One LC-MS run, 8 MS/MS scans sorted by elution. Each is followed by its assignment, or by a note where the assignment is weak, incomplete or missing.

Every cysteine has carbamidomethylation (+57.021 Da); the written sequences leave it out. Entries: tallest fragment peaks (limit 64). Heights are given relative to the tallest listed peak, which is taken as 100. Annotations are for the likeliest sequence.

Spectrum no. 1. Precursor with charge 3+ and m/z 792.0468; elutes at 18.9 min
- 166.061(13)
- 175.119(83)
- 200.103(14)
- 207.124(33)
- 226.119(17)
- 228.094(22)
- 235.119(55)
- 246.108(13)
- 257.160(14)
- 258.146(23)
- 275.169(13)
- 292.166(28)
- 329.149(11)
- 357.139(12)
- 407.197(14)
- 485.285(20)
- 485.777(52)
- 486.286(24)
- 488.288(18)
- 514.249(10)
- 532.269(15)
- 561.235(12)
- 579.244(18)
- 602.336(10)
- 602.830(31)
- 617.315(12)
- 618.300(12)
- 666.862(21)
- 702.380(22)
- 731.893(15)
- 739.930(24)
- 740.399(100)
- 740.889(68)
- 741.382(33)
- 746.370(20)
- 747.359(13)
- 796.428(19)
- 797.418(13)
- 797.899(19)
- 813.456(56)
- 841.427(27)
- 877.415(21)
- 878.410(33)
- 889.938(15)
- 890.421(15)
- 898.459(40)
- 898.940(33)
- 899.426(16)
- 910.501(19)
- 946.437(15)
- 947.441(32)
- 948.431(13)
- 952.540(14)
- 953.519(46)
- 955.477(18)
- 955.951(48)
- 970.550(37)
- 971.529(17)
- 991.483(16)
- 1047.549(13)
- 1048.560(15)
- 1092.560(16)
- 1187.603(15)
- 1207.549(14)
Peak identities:
mz,ion
175.12,y1 +R
970.55,y8
485.78,y8²⁺
602.83,y10²⁺ +PH
666.86,y12²⁺ +GA
740.40,y13²⁺ +F
797.90,y14²⁺ +D
841.43,y15²⁺ +S
898.46,y16²⁺ +N
955.95,y17²⁺ +D
579.24,b5
952.54,y8-H2O
953.52,y8-NH3
731.89,y13-NH3²⁺
889.94,y16-NH3²⁺
947.44,y17-NH3²⁺
561.24,b5-H2O
226.12,internal-GAP
407.20,internal-DYK
Matches: {"GDYKDNSDFGAPHPQVQ[Deamidated]SVRR": "55%", "GDYKDNSDFGAPHPQ[Deamidated]VQSVRR": "30%"}
The peaks do not settle the modification site.
Organism: Mus musculus; Measured neutral mass: 2373.119 Da

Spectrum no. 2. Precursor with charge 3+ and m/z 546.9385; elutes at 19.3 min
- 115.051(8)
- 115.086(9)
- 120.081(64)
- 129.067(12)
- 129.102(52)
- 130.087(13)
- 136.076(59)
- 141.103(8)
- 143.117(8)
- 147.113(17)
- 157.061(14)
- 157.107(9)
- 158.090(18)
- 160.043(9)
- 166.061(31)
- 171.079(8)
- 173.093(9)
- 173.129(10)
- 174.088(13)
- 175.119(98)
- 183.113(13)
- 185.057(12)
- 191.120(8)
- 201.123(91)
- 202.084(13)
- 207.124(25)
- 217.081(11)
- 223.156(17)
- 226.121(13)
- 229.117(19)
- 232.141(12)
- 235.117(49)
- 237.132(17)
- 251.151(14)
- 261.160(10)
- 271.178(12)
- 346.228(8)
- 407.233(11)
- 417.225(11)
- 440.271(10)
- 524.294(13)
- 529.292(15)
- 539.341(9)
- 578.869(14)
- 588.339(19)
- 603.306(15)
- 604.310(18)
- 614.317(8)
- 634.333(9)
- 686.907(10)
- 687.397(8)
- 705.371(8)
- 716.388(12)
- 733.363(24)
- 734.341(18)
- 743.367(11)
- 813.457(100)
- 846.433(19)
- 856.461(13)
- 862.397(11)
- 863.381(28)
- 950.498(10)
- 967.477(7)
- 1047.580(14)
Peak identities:
mz,ion
175.12,y1 +R
588.34,y5
813.46,y7 +PQ
407.23,y7²⁺
950.50,y8 +H
1047.58,y9 +P
524.29,y9²⁺
202.08,b2 +NS
157.11,y1-H2O
158.09,y1-NH3
185.06,b2-NH3
174.09,a2
226.12,internal-GAP
120.08,F immonium
Matches: {"NSDFGAPHPQVQSVR": "70%"}
Measured neutral mass: 1637.794 Da

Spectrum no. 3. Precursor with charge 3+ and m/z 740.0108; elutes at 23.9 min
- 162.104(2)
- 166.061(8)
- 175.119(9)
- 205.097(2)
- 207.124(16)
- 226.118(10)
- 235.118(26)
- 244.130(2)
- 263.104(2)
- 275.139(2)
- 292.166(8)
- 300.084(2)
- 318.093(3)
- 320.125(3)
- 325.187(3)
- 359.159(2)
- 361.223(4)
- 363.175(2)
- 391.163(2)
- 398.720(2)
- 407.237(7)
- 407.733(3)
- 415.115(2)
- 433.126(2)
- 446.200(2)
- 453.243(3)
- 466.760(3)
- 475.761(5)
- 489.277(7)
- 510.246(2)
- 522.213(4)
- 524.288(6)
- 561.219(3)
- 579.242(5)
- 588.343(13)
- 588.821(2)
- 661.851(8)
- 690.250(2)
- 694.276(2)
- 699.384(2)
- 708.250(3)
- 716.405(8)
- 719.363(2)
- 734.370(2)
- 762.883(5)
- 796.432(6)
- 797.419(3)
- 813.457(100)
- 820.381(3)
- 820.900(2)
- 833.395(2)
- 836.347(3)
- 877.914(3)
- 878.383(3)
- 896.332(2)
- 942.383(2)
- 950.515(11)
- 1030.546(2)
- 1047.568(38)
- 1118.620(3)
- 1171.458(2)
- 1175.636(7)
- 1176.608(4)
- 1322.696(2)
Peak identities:
mz,ion
175.12,y1 +R
361.22,y3 +SV
489.28,y4 +Q
588.34,y5 +V
716.41,y6 +Q
813.46,y7 +P
407.24,y7²⁺
950.52,y8 +H
475.76,y8²⁺
1047.57,y9 +P
524.29,y9²⁺
1118.62,y10 +A
1175.64,y11 +G
1322.70,y12 +F
661.85,y12²⁺
719.36,y13²⁺ +D
762.88,y14²⁺ +S
820.38,y15²⁺ +N[Deamidated]
877.91,y16²⁺ +D
579.24,b5
694.28,b6 +N[Deamidated]
896.33,b8 +SD
1171.46,b11 +FGA
699.38,y6-NH3
796.43,y7-NH3
398.72,y7-NH3²⁺
466.76,y8-H2O²⁺
1030.55,y9-NH3
446.20,b4-H2O
205.10,internal-FG
207.12,internal-PH-CO
226.12,internal-PQ
235.12,internal-PH
244.13,internal-KD
263.10,internal-DF
292.17,internal-YK
300.08,internal-DN[Deamidated]S-H2O
318.09,internal-DN[Deamidated]S
320.13,internal-DFG
325.19,internal-PQV
359.16,internal-KDN[Deamidated]
363.18,internal-HPQ
391.16,internal-DFGA
453.24,internal-PQVQ
Matches: {"GDYKDN[Deamidated]SDFGAPHPQVQSVR": "99%"}
Modifications: deamidation on N6; Precursor error: +0.9 ppm; Bonds covered: 15 of 19; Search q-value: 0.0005; Organism: Mus musculus; Measured neutral mass: 2217.011 Da

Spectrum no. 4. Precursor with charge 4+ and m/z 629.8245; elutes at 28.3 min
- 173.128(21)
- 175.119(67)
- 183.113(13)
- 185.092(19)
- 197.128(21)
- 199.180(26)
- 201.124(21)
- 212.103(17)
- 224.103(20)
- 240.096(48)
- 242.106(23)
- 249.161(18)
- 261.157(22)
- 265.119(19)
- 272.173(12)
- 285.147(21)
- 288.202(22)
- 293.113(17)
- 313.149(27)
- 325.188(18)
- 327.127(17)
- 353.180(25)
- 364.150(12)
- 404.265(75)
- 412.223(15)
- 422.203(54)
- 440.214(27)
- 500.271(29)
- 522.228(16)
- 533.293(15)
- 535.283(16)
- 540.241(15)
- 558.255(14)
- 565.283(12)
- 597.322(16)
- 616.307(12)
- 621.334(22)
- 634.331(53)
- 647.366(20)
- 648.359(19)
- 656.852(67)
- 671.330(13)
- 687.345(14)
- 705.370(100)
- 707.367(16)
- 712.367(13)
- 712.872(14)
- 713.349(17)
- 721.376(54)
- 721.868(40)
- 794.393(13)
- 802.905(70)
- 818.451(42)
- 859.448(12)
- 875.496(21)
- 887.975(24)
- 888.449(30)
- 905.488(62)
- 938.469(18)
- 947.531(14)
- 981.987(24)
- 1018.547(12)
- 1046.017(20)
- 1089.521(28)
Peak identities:
mz,ion
175.12,y1 +R
404.27,y3 +KT
500.27,y8²⁺
621.33,y10²⁺ +LE
656.85,y11²⁺ +A
721.38,y12²⁺ +E
802.91,y13²⁺ +Y
859.45,y14²⁺ +I
938.47,y16²⁺ +TG
981.99,y17²⁺ +S
1046.02,y19²⁺ +GA
616.31,y5-NH3
712.37,y12-H2O²⁺
794.39,y13-NH3²⁺
313.15,internal-PSGA
364.15,internal-YEA
712.87,y12-H2O²⁺+i
Matches: {"AAVPSGASTGIYEALELRD[Dehydrated]NDKTR": "70%", "AAVPSGASTGIYEALELRDND[Dehydrated]KTR": "10%"}
The peaks do not settle the modification site.
Measured neutral mass: 2515.269 Da

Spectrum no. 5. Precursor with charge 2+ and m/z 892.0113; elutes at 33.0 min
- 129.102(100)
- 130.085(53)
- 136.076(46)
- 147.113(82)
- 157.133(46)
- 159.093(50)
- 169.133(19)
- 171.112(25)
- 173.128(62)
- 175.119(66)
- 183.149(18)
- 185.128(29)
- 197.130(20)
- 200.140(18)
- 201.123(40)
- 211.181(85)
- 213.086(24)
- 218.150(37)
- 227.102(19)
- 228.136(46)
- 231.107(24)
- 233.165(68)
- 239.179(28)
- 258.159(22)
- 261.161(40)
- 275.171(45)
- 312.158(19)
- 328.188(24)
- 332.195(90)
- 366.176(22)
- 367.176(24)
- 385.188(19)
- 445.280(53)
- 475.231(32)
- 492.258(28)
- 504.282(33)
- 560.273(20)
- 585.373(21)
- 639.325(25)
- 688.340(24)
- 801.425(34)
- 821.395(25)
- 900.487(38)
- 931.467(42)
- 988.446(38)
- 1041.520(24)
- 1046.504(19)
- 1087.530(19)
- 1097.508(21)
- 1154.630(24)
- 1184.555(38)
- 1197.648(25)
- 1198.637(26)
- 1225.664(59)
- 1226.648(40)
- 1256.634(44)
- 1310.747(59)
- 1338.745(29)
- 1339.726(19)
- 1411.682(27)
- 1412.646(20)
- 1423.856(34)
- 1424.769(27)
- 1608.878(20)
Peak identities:
mz,ion
147.11,y1 +K
218.15,y2 +A
275.17,y3 +G
332.20,y4 +G
445.28,y5 +L
185.13,b2 +AL
328.19,b3 +E[Methyl]
1041.52,b9
1154.63,b10 +L
1225.66,b11 +A
1338.75,b12 +I
129.10,y1-H2O
130.09,y1-NH3
200.14,y2-H2O
201.12,y2-NH3
157.13,a2
1310.75,a12
228.14,internal-LGG
Matches: {"ALE[Methyl]SPERPFLAILGGAK": "85%"}
Modifications: methylation on E3; Precursor error: +2.3 ppm; Bonds covered: 10 of 16; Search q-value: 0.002; Organism: Mus musculus; Measured neutral mass: 1782.008 Da

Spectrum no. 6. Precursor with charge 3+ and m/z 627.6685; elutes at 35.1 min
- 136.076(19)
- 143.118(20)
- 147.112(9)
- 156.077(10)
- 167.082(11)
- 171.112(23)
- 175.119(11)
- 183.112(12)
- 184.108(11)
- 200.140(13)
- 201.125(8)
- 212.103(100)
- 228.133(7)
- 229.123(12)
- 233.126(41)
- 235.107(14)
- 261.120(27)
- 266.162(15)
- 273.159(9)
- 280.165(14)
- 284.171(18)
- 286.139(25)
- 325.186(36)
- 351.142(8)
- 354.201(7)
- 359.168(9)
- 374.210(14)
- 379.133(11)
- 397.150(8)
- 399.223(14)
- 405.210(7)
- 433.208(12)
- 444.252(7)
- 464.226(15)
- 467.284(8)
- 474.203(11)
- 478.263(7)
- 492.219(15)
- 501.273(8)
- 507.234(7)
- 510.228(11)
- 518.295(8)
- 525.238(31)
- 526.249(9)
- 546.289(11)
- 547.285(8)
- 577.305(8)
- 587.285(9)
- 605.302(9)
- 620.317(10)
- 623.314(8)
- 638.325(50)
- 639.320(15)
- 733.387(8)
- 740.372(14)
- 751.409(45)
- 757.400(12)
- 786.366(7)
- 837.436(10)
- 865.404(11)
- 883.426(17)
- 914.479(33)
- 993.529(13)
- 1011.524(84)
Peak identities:
mz,ion
147.11,y1 +K
284.17,y2 +H
525.24,y5 +D[Dehydrated]GS
638.33,y6 +I
751.41,y7 +L
914.48,y8 +Y
1011.52,y9 +P
171.11,b2 +LG
399.22,b4 +LD
546.29,b5 +F
266.16,y2-H2O
507.23,y5-H2O
620.32,y6-H2O
143.12,a2
518.30,a5
286.14,internal-GLD
325.19,internal-PNL
359.17,internal-FPN
374.21,internal-LPY
379.13,internal-D[Dehydrated]GSH
433.21,internal-GLDF
136.08,Y immonium
Matches: {"LGLDFPNLPYLID[Dehydrated]GSHK": "65%", "LGLDFPNLPYLIDGS[Dehydrated]HK": "25%"}
The peaks do not settle the modification site.
Measured neutral mass: 1879.984 Da

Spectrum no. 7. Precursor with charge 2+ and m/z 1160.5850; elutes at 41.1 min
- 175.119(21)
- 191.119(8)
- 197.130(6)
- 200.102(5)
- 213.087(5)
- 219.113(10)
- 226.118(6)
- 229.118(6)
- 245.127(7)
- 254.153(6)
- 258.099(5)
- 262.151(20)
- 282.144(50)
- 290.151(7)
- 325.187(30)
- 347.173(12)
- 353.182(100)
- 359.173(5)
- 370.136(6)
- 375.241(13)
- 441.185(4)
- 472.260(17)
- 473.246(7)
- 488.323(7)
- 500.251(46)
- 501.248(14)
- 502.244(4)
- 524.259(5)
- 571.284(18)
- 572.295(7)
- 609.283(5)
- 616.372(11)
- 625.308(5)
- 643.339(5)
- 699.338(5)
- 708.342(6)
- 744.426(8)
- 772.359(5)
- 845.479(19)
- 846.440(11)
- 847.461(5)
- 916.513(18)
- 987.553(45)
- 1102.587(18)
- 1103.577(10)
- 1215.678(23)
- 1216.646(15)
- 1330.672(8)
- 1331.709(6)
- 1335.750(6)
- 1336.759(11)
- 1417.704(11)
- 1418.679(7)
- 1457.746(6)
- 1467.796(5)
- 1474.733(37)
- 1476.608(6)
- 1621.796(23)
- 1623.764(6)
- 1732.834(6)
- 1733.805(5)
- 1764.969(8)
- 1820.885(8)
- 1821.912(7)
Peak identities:
mz,ion
175.12,y1 +R
262.15,y2 +S
375.24,y3 +L
488.32,y4 +L
616.37,y5 +Q
744.43,y6 +Q
845.48,y7 +T
916.51,y8 +A
987.55,y9 +A
1102.59,y10 +D
1215.68,y11 +L
1330.67,y12 +D
1417.70,y13 +S
1474.73,y14 +G
1621.80,y15 +F
1820.89,y17 +AQ
282.14,b3 +[Glu->pyro-Glu]-EVA
353.18,b4 +A
500.25,b5 +F
571.28,b6 +A
699.34,b7 +Q
245.13,y2-NH3
1457.75,y14-NH3
1732.83,y16-NH3
254.15,a3
325.19,a4
191.12,internal-AF-CO
200.10,internal-AQ
219.11,internal-AF
229.12,internal-DL
290.15,internal-AAF
Matches: {"[Glu->pyro-Glu]-EVAAFAQFGSDLDAATQQLLSR": "75%"}
Measured neutral mass: 2319.155 Da

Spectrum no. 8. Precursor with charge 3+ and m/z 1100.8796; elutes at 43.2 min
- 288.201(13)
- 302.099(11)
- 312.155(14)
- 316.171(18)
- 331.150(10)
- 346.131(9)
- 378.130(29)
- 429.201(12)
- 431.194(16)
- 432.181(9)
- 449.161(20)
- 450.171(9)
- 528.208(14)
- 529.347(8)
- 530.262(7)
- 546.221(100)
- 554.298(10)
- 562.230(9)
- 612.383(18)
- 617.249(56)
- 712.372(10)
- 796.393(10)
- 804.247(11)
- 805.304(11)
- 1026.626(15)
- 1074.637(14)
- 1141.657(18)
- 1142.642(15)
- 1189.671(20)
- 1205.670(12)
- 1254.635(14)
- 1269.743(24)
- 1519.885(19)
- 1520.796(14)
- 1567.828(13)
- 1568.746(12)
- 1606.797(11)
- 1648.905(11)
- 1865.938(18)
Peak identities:
mz,ion
288.20,y2 +LR
529.35,y4 +QL
1205.67,y10
316.17,b3 +[Delta:H(2)C(2)]-AAF
431.19,b4 +D
546.22,b5 +D
617.25,b6 +A
612.38,y5-CH4SO
1141.66,y10-CH4SO
1648.91,y14-CH4SO
528.21,b5-H2O
302.10,internal-DDA
378.13,internal-FDD
429.20,internal-AELD
Matches: {"[Delta:H(2)C(2)]-AAFDDAIAELDTLSEESYKDSTLIM[Oxidation]QLLR": "40%"}
Measured neutral mass: 3299.617 Da

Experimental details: Sample origin: Mus musculus. The study asks how diabetes changes the retinal proteome and O-glycoproteome in mice. Retinas from streptozotocin-induced diabetic and vehicle-treated control mice were taken 12 weeks after injection and analysed by global GeLC-MS/MS proteomics, with a separate O-glycan enriched workflow. Retina lysates in T-PER, SDS-PAGE with lanes cut into 3 fractions, in-gel trypsin digestion; nano-LC on a C18 column coupled to a Q Exactive HF-X, top-18 data-dependent MS2. Conditions of this sample: strain: C57BL/6J; material: retina; extract: global proteome (no glycan enrichment). Protease: trypsin. Fragmentation = HCD.